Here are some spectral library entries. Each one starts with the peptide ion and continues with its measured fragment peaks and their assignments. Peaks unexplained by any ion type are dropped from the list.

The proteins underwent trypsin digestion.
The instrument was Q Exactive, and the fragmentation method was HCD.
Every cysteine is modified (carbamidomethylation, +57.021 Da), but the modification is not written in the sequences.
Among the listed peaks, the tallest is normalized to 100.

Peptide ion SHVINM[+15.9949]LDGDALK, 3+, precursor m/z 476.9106
110.0713	11	imm H
129.1022	51	y1-H2O
130.0862	45	y1-NH3
147.1125	61	y1
173.0557	8	internal DG
187.0712	10	internal DA
197.1025	8	a2
225.0977	100	b2
242.1859	6	y2-H2O
244.0921	21	internal GDA
260.1965	33	y2
276.1497	10	b5 2+
288.0818	44	internal DGD
324.1655	78	b3
331.2334	27	y3
341.1558	6	b6-NH3 2+
349.6664	26	b6 2+
359.1192	41	internal DGDA
437.2483	24	b4
446.2599	8	y4
455.5739	6	precursor-CH4SO 3+
503.2802	51	y5
523.2941	6	a5
551.2928	83	b5
600.2976	6	y6-H2O
618.3068	79	y6
698.3287	23	b6
731.3907	19	y7
Certainty: confident

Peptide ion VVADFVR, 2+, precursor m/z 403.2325
120.0808	61	imm F
158.0918	6	y1-NH3
171.1487	85	a2
175.1187	30	y1
199.1438	18	b2
219.1492	3	internal FV-CO
247.1443	4	internal FV
257.1595	7	y2-NH3
263.1020	2	internal DF
274.1860	3	y2
334.1383	12	internal ADF
421.2551	48	y3
433.2056	3	internal VADF
519.2552	3	y4-NH3
536.2812	14	y4
590.2914	3	y5-NH3
607.3188	100	y5
706.3862	23	y6
Certainty: confident